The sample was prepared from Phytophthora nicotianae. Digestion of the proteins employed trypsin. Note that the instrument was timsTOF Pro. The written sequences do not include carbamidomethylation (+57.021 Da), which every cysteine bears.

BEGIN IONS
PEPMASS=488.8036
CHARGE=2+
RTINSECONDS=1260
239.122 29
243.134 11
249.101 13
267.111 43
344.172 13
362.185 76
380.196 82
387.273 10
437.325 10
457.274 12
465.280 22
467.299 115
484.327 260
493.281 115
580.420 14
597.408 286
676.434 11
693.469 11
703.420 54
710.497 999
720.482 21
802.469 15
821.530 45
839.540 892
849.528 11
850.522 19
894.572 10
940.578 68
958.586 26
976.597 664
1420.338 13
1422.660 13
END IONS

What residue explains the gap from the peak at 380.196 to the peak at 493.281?
The interval measures 113.085 and matches leucine or isoleucine (L/I), residue mass 113.084.

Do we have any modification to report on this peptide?
No, nothing to report.

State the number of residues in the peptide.
Peptide length = 8 residues.

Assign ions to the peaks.
y3 387.27
y4 484.33
y5 597.41
y6 710.50
y7 839.54
b2 267.11
b3 380.20
b4 493.28
b6 703.42
y4-NH3 467.30
y6-NH3 693.47
y7-H2O 821.53
b2-H2O 249.10
b3-H2O 362.19
parent 976.60
int EL 243.13

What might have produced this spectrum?
HELLPIVR
Confidence in the match: 99%

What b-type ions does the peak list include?
b2, b3, b4 and b6.